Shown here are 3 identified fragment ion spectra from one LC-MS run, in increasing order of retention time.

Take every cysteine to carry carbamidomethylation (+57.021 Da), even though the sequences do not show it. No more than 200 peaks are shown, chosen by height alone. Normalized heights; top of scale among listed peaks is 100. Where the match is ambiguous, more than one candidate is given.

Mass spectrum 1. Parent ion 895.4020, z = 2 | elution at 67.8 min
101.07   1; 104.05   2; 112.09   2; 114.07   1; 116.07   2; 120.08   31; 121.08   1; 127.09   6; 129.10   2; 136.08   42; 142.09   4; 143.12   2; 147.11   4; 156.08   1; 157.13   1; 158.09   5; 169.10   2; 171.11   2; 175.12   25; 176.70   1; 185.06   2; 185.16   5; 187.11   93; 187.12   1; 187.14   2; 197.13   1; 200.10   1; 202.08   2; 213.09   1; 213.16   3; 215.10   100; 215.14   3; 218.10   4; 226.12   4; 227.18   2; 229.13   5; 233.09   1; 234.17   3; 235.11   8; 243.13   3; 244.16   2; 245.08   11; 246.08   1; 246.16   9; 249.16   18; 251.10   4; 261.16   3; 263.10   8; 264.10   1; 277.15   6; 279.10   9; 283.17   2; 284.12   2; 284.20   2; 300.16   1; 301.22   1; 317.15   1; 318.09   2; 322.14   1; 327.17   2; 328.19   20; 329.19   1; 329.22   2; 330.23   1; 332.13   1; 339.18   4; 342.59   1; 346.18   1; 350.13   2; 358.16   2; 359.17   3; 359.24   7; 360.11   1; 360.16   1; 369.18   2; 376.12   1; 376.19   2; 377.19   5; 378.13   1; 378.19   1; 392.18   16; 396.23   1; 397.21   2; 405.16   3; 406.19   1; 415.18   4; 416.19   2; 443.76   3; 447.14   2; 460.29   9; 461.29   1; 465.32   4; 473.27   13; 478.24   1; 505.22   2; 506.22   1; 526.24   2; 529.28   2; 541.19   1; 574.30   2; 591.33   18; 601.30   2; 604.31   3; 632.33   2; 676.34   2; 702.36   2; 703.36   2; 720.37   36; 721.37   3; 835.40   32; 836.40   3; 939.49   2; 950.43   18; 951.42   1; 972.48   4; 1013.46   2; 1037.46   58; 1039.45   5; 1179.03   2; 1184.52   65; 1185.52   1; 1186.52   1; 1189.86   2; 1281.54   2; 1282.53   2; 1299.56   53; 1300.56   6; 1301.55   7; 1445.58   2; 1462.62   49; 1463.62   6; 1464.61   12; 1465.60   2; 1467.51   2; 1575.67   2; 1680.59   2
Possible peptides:
1. DVIYDFSDDEMTLAR: very high
Elemental formula: C77H116N18O29S; Protein: Aminopeptidase (FUT82_05880, A0A0B7GV72); Order not fixed by the main ion series: D1-V2
Assigned peaks: 175.12 y1, 246.16 y2, 359.24 y3, 460.29 y4, 591.33 y5, 720.37 y6, 835.40 y7, 950.43 y8, 1037.46 y9, 1184.52 y10, 1299.56 y11, 1462.62 y12, 215.10 b2, 328.19 b3, 158.09 y1-NH3, 229.13 y2-NH3, 574.30 y5-NH3, 702.36 y6-H2O, 1281.54 y11-H2O, 1282.53 y11-NH3, 1445.58 y12-NH3, 187.11 a2, 185.16 int. VI-CO, 187.14 int. TL-CO, 197.13 int. TL-H2O, 213.16 int. VI, 215.14 int. TL, 233.09 int. MT, 235.11 int. FS, 245.08 int. DE, 249.16 int. IY-CO, 251.10 int. YD-CO, 263.10 int. DF, 277.15 int. IY, 279.10 int. YD, 318.09 int. SDD, 332.13 int. DFS-H2O, 346.18 int. MTL, 350.13 int. DFS, 360.11 int. DDE, 376.12 int. DEM, 392.18 int. IYD, 104.05 imm M, 112.09 imm R-NH3, 120.08 imm F, 136.08 imm Y, 121.08 imm F 13C, 264.10 int. DF 13C, 329.19 b3 13C, 461.29 y4 13C, 703.36 y6-H2O 13C, 721.37 y6 13C, 836.40 y7 13C, 951.42 y8 13C, 1185.52 y10 13C, 1300.56 y11 13C, 1463.62 y12 13C

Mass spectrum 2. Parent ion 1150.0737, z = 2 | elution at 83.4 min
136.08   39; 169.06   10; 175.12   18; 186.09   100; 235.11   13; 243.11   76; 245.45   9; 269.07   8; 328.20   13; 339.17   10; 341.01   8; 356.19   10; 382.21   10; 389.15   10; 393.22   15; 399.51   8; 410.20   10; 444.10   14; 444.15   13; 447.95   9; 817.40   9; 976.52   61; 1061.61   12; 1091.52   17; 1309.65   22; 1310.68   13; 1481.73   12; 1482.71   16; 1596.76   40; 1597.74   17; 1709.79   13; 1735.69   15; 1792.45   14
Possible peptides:
1. NAGLYALDTAFADINNIEAFR: high
Elemental formula: C103H155N27O33; Protein: Citrate lyase subunit beta (citE, A0A0B7GXI8); Order not fixed by the main ion series: N1-A2, Y5-L7, T9-A10, F11-D13, I14-E18, A19-F20
Assigned peaks: 175.12 y1, 393.22 y3, 976.52 y8, 1309.65 y11, 1481.73 y13, 1596.76 y14, 186.09 b2, 243.11 b3, 356.19 b4, 169.06 b2-NH3, 339.17 b4-NH3, 328.20 a4, 136.08 imm Y

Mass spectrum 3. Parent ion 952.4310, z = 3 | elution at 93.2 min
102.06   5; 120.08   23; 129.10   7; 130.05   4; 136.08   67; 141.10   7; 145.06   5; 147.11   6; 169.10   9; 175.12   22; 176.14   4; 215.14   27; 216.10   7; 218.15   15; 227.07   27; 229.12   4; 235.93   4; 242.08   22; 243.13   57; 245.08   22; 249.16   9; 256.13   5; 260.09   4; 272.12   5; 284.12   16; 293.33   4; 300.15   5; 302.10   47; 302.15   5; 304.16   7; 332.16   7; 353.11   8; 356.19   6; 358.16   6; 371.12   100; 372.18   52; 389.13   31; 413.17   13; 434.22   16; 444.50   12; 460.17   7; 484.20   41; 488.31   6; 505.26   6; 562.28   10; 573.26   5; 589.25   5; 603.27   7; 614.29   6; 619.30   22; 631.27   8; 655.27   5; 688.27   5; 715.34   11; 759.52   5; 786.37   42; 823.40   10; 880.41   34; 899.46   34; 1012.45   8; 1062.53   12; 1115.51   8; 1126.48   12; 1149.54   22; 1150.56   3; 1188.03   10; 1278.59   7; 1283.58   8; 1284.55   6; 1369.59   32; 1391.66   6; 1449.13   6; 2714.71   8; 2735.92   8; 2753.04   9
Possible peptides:
1. [+42.0106]-SDGSISQDEIDALLSGVDMGGFGGASEAK: high
Elemental formula: C118H187N31O49S; Protein: Flagellar motor switch protein FliN (fliN, A0A0B7H0B5); Order not fixed by the main ion series: I5-S6, Q7-L14, S15-V17, D18-M19, G21-F22, S26-E27
Assigned peaks: 147.11 y1, 218.15 y2, 434.22 y4, 505.26 y5, 562.28 y6, 619.30 y7, 823.40 y9, 880.41 y10, 1126.48 y12, 1369.59 y15, 130.05 b1, 245.08 b2, 302.10 b3, 389.13 b4, 589.25 b6, 129.10 y1-H2O, 227.07 b2-H2O, 371.12 b4-H2O, 484.20 b5-H2O, 102.06 a1, 145.06 int. GS, 215.14 int. EI-CO, 216.10 int. SQ, 229.12 int. ID, 242.08 int. DGS-H2O, 243.13 int. EI, 260.09 int. DGS, 272.12 int. GVD, 300.15 int. IDA, 358.16 int. DEI, 460.17 int. SQDE, 120.08 imm F

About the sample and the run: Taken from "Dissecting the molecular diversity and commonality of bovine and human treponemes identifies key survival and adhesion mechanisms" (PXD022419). Recorded for this sample: material: cell pellet. Cleaved with trypsin. Source instrument: Q Exactive.